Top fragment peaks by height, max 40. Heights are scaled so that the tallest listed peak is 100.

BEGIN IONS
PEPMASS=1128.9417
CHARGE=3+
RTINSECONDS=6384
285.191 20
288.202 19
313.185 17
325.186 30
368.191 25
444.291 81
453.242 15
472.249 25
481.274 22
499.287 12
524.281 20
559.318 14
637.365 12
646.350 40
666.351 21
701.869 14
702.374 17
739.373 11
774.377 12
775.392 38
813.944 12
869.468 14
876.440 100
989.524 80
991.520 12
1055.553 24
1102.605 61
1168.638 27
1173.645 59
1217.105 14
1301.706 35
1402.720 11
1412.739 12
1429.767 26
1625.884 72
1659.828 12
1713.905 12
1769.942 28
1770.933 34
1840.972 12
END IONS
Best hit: AAGISVLEQWLYAAAAGSPVQQALLTESDGVLR [0.90]
Error: +9.1 ppm | Share of listed intensity explained: 83% | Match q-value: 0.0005 | From protein: Uncharacterized protein (PHATRDRAFT_50441, B7GE47) | Location: 280-312 | Neutral mass: 3383.803 Da | Order not fixed by the main ion series: A1-I4, S5-V6, L7-Q9, Y12-A13, G17-S18, P19-V20, G30-V31, L32-R33
Fragment ions:
285.191  a4
288.202  y2
313.185  b4
325.186  int(PVQ)
444.291  y4
453.242  int(PVQQ)
481.274  b6-H2O
499.287  b6
524.281  int(PVQQA)
559.318  y5
637.365  int(PVQQAL)
646.350  y6
775.392  y7
869.468  b9
876.440  y8
989.524  y9
1055.553  b10
1102.605  y10
1168.638  b11
1173.645  y11
1301.706  y12
1402.720  b13
1412.739  y13-NH3
1429.767  y13
1625.884  y15
1769.942  y17
1770.933  y17 isotope
1840.972  y18

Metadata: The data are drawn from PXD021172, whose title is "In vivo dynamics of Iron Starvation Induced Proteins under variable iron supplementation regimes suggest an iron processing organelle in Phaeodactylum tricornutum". Species of origin: Phaeodactylum tricornutum. Sample details: material: cells. Digestion of the proteins employed trypsin. Note that the instrument was Q Exactive Plus.